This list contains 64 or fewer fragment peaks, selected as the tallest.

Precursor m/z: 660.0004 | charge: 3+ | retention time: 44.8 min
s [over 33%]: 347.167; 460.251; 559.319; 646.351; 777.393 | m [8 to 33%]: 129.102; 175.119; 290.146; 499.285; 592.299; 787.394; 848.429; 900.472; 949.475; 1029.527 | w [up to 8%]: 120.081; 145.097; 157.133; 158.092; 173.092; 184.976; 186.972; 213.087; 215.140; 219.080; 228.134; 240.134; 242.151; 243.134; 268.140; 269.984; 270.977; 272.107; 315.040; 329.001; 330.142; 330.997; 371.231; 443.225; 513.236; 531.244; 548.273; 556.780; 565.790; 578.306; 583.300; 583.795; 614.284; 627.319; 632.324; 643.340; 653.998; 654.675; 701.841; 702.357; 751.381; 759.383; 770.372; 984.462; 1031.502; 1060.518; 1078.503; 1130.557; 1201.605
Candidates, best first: {"KEIQSSNLETAMSVIGDR": "almost certain"}
Modifications: none; Molecular formula: C81H140N24O31S; Calculated mass: 1976.9837 Da; Explained intensity: 82%; Protein: Huntingtin-interacting protein K (HYPK, Q9NX55); Residues: 45-62; Order not shown by the fragments: K1-I3, S5-N7
Peak labels: internal-TA-CO (145.097) | y1-NH3+ (158.092) | internal-TA (173.092) | y1+ (175.119) | internal-EI-CO (215.140) | internal-MS (219.080) | internal-NL (228.134) | b2-H2O+ (240.134) | internal-IQ (242.151) | internal-EI (243.134) | y2+ (290.146) | y3-NH3+ (330.142) | y3+ (347.167) | b3+ (371.231) | y4-NH3+ (443.225) | y4+ (460.251) | b4+ (499.285) | b10-H2O++ (556.780) | y5+ (559.319) | b10++ (565.790) | b11-H2O++ (592.299) | y6+ (646.351) | precursor-H2O+++ (653.998) | y7-H2O+ (759.383) | b7-NH3+ (770.372) | y7+ (777.393) | b7+ (787.394) | y8+ (848.429) | b8+ (900.472) | y9+ (949.475) | b9+ (1029.527) | y10-H2O+ (1060.518) | b11+ (1201.605)

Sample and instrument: The sample derives from Homo sapiens. Method used for fragmentation: HCD.